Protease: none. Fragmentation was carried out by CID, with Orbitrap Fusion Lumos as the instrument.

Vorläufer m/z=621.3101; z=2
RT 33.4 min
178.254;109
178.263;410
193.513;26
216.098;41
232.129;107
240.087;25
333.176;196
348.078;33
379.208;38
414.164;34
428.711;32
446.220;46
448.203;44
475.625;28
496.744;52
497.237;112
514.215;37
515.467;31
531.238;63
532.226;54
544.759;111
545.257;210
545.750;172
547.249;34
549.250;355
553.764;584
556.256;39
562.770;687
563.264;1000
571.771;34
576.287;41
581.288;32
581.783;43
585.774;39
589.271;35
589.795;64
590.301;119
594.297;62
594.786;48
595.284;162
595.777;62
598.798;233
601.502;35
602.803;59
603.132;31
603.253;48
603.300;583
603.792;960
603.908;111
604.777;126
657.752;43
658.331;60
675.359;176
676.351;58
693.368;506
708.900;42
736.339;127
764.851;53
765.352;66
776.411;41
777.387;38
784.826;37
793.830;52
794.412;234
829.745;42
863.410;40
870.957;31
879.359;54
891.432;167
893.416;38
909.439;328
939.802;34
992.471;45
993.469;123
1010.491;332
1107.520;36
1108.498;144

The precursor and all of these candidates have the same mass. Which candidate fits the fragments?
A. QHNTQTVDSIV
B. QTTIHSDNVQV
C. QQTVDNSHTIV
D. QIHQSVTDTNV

Answer: D (QIHQSVTDTNV).

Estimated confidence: 99%
Fragment matches:
216.098,internal QS
232.129,y2
333.176,y3
379.208,b3
446.220,b8-H2O++
448.203,y4
496.744,b9-H2O++
497.237,b9-NH3++
531.238,y5-H2O
532.226,y5-NH3
549.250,y5
553.764,b10-H2O++
562.770,b10++
576.287,b5-H2O
594.297,b5
675.359,b6-H2O
693.368,b6
776.411,b7-H2O
777.387,b7-NH3
794.412,b7
863.410,y8
891.432,b8-H2O
909.439,b8
992.471,b9-H2O
993.469,b9-NH3
1010.491,b9